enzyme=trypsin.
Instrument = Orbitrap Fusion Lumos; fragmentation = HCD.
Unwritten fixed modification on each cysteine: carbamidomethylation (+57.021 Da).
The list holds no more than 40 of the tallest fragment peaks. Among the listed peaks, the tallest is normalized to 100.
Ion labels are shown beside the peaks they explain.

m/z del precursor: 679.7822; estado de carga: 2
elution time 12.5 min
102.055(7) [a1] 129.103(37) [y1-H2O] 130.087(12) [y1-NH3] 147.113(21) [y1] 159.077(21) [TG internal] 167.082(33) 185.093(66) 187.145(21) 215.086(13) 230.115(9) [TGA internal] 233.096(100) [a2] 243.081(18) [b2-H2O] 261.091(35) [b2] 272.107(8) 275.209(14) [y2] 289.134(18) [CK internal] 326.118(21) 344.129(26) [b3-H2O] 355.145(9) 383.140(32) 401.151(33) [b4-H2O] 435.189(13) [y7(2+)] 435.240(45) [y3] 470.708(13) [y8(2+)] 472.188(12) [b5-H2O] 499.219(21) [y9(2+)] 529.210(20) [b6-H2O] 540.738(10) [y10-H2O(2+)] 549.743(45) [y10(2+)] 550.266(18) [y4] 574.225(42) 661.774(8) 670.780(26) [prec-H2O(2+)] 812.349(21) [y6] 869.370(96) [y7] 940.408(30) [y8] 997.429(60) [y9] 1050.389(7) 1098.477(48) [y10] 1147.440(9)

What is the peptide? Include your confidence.
EMTGAGMMDCKK
Conf.: 99%

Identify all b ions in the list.
b2.

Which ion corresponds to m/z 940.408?
That's y8 at m/z 940.408, in other words the last 8 residues (AGMMDCKK), charge 1+.

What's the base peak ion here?
Ion: a2. m/z: 233.096. Corresponds to the first 2 residues (EM), charge 1+, minus CO.

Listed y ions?
y1, y2, y3, y4, y6, y7, y8, y9 and y10.